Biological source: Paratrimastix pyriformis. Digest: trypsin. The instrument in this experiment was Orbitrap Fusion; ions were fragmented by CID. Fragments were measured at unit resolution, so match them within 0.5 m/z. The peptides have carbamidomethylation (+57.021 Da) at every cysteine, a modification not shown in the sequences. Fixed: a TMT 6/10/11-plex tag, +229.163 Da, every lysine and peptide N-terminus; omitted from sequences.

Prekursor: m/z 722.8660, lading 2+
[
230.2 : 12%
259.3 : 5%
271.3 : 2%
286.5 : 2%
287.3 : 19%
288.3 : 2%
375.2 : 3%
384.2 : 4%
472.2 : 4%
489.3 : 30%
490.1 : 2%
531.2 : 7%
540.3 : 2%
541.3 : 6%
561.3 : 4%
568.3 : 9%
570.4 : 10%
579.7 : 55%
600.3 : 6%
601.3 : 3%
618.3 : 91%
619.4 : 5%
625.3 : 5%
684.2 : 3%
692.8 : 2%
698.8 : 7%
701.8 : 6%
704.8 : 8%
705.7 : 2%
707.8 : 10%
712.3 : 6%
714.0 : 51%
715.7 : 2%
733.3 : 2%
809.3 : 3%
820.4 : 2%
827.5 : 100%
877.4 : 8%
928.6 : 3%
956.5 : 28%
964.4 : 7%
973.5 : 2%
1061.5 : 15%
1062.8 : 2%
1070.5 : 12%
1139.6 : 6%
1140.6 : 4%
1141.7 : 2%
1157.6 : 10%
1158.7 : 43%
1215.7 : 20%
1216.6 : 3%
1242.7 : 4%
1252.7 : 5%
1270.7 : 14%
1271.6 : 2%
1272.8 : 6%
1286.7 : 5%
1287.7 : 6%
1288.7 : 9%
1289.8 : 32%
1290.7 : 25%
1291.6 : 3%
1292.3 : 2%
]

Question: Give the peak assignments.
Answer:
- y2 +LR, 288.3
- y3 +S, 375.2
- y4 +N, 489.3
- y5 +E, 618.3
- y6 +D, 733.3
- y7 +S, 820.4
- y8 +G, 877.4
- y9 +S, 964.4
- y10 +P, 1061.5
- y11 +P, 1158.7
- y11 2+, 579.7
- b1 +G, 287.3
- b2 +P, 384.2
- b4 +PS, 568.3
- b5 +G, 625.3
- b6 +S, 712.3
- b7 +D, 827.5
- b8 +E, 956.5
- b9 +N, 1070.5
- b10 +S, 1157.6
- b11 +L, 1270.7
- y2-NH3, 271.3
- y4-NH3, 472.2
- y5-H2O, 600.3
- b10-H2O, 1139.6
- b11-H2O, 1252.7
- a1, 259.3
- a8, 928.6
- a11, 1242.7
- p-H2O 2+, 714.0
- y4 isotope, 490.1
- y5 isotope, 619.4
- b11 isotope, 1271.6

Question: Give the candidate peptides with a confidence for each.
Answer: GPPSGSDENSLR
Estimated probability: 99%
Could also be: none found